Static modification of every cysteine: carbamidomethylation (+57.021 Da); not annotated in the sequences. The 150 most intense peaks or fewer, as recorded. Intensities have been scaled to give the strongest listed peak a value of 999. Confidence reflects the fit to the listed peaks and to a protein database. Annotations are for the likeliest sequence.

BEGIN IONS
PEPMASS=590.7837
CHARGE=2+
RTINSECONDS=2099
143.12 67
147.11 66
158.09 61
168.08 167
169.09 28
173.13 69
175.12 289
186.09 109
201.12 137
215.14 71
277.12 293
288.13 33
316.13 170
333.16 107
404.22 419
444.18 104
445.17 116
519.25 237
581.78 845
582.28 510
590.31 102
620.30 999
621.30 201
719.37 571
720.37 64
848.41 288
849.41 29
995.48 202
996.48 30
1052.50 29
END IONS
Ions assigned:
175.12: y1 +R
404.22: y4 +ASA
519.25: y5 +D
620.30: y6 +T
719.37: y7 +V
848.41: y8 +E
995.48: y9 +F
1052.50: y10 +G
186.09: b2 +QG
333.16: b3 +F
168.08: b2-H2O
316.13: b3-NH3
444.18: b4-H2O
445.17: b4-NH3
158.09: a2
581.78: p-H2O²⁺
173.13: int VT-CO
201.12: int VT
277.12: int FE
582.28: p-H2O²⁺ M+1
621.30: y6 M+1
720.37: y7 M+1
849.41: y8 M+1
996.48: y9 M+1
Best hit: QGFEVTDASAR, 99%
PTMs: none; Bond coverage: 8 of 10

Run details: The peptides result from digestion with trypsin. These spectra were measured on Q Exactive HF.